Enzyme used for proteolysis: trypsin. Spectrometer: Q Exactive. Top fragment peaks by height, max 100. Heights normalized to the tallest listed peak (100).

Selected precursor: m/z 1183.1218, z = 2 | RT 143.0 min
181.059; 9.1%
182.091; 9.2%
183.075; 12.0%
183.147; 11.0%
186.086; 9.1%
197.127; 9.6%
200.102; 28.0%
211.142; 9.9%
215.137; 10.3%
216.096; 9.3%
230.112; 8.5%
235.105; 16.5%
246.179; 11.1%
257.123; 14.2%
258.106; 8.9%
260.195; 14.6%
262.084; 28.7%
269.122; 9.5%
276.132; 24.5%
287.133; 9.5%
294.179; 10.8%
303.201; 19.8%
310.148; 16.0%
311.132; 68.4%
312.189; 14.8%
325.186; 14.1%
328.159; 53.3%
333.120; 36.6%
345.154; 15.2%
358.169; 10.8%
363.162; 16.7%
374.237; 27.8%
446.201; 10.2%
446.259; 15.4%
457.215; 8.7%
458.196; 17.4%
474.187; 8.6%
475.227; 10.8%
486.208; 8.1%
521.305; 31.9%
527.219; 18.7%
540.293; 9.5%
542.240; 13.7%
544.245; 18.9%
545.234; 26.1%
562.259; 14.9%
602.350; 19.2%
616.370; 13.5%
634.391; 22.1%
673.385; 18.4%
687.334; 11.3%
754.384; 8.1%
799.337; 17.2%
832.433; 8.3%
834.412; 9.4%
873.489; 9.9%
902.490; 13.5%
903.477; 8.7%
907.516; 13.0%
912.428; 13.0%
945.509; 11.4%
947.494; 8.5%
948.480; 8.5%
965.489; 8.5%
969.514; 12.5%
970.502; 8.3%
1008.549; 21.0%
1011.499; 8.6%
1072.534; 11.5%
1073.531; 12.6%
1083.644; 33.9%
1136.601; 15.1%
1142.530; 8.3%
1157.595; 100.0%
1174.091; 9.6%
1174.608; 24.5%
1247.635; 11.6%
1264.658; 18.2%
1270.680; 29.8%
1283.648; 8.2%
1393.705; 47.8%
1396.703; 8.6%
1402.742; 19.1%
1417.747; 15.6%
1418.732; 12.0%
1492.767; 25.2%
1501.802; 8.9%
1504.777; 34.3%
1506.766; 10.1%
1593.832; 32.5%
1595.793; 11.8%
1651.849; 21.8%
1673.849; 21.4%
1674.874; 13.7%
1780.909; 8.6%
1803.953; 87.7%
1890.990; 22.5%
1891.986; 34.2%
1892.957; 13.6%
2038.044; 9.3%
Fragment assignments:
| m/z | ion |
|---|---|
| 246.179 | y(2)+ +VK |
| 303.201 | y(3)+ +G |
| 374.237 | y(4)+ +A |
| 521.305 | y(5)+ +F |
| 634.391 | y(6)+ +L |
| 1008.549 | y(9)+ +TC(cam)I |
| 1136.601 | y(10)+ +Q |
| 1264.658 | y(11)+ +Q |
| 1393.705 | y(12)+ +E |
| 1492.767 | y(13)+ +V |
| 1593.832 | y(14)+ +T |
| 1803.953 | y(16)+ +PL |
| 902.490 | y(16)++ |
| 1890.990 | y(17)+ +S |
| 2038.044 | y(18)+ +F |
| 200.102 | b(2)+ +QA |
| 328.159 | b(3)+ +Q |
| 475.227 | b(4)+ +F |
| 562.259 | b(5)+ +S |
| 1247.635 | y(11)-NH3+ |
| 182.091 | b(2)-H2O+ |
| 183.075 | b(2)-NH3+ |
| 310.148 | b(3)-H2O+ |
| 311.132 | b(3)-NH3+ |
| 457.215 | b(4)-H2O+ |
| 458.196 | b(4)-NH3+ |
| 544.245 | b(5)-H2O+ |
| 545.234 | b(5)-NH3+ |
| 754.384 | b(7)-H2O+ |
| 1174.091 | prec-H2O++ |
| 183.147 | int. PL-CO |
| 197.127 | int. LT-H2O |
| 211.142 | int. PL |
| 215.137 | int. LT |
| 230.112 | int. QT |
| 235.105 | int. FS |
| 257.123 | int. QQ |
| 258.106 | int. EQ |
| 262.084 | int. TC(cam) |
| 276.132 | int. QF |
| 294.179 | int. PLT-H2O |
| 312.189 | int. PLT |
| 345.154 | int. QFS-H2O |
| 358.169 | int. QQT |
| 363.162 | int. QFS |
| 1891.986 | y(17)+ iso1 |
Candidate: QAQFSPLTVEQQTC(cam)ILFAGVK (0.90)
Elemental formula: C106H169N27O32S
Theoretical neutral mass: 2364.2148 Da
Explained intensity: 54%
Bonds covered: 15 of 20
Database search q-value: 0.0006
Measured neutral mass: 2364.229 Da